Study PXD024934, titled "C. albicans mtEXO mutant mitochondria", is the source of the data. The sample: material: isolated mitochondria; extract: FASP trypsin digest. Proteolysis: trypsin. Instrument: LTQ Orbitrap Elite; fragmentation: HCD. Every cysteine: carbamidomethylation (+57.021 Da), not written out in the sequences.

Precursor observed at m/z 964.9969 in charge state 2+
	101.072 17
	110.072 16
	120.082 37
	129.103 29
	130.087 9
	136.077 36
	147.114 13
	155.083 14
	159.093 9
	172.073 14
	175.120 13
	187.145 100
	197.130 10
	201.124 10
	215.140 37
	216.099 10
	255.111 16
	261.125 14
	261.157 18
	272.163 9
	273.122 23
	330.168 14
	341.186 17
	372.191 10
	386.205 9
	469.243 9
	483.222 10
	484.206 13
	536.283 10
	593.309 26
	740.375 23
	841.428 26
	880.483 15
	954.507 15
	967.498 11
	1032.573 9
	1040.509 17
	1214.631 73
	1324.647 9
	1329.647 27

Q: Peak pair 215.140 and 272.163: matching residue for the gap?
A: Spacing 57.023 -> glycine (G), residue mass 57.021.

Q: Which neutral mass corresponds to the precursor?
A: Applying (m/z − 1.00728) × 2 yields 1927.979 Da.

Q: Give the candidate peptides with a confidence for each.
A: {"TIGNTLDPYLTFGFQNK": "confident"}

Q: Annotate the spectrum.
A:
101.07 → imm Q
120.08 → imm F
129.10 → y1-H2O
130.09 → y1-NH3
136.08 → imm Y
147.11 → y1
172.07 → internal GN
187.15 → a2
197.13 → b2-H2O
215.14 → b2
216.10 → internal NT
255.11 → internal GNT-H2O
261.13 → internal PY
261.16 → y2
272.16 → b3
273.12 → internal GNT
330.17 → internal TLD
372.19 → y3-NH3
386.21 → b4
469.24 → b5-H2O
536.28 → y4
593.31 → y5
740.38 → y6
841.43 → y7
954.51 → y8
1214.63 → y10
1329.65 → y11